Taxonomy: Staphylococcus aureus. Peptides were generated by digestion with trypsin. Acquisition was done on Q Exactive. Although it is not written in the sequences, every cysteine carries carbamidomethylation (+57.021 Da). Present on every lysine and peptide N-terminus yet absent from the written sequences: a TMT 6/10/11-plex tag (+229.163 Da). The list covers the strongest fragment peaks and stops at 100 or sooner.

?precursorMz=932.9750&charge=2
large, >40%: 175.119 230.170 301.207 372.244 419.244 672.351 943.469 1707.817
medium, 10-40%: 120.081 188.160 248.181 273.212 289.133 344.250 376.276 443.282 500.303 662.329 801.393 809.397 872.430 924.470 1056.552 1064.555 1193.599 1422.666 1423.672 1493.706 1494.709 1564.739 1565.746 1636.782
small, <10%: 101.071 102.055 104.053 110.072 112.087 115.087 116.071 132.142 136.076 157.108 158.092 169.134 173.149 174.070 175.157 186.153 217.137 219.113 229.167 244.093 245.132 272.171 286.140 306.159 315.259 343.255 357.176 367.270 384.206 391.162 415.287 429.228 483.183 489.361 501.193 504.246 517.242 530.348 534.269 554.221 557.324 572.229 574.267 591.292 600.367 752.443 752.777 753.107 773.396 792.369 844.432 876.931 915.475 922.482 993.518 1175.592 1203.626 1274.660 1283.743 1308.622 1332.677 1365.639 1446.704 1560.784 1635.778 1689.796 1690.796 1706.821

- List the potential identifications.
  * AAAGGDEAAIFAGDLMR - near certain, 99%

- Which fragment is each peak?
  imm E	102.06
imm M	104.05
imm R-NH3	112.09
imm F	120.08
y(1)-H2O+	157.11
y(1)-NH3+	158.09
y(1)+	175.12
int LM-CO	217.14
int FA	219.11
tag ion	230.17
int AGD	244.09
int LM	245.13
a(1)+	273.21
int GDL	286.14
y(2)-NH3+	289.13
b(1)+	301.21
y(2)+	306.16
a(2)+	344.25
int AGDL	357.18
b(2)+	372.24
int FAGD	391.16
a(3)+	415.29
y(3)+	419.24
b(3)+	443.28
b(4)+	500.30
y(4)-NH3+	517.24
y(4)+	534.27
b(5)+	557.32
y(5)-NH3+	574.27
y(5)+	591.29
y(6)+	662.33
b(6)+	672.35
a(7)+	773.40
y(7)-NH3+	792.37
b(7)+	801.39
y(7)+	809.40
a(8)+	844.43
b(8)+	872.43
a(9)+	915.48
y(8)+	922.48
precursor-NH3++	924.47
b(9)+	943.47
y(9)+	993.52
b(10)+	1056.55
y(10)+	1064.56
y(11)-H2O+	1175.59
y(11)+	1193.60
b(11)+	1203.63
b(12)+	1274.66
y(12)+	1308.62
y(13)+	1365.64
y(14)+	1422.67
b(14)+	1446.70
y(15)+	1493.71
y(16)+	1564.74

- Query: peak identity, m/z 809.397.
  That peak, m/z 809.397, is y(7)+: the last 7 residues (FAGDLMR), charge 1+.

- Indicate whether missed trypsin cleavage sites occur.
  None.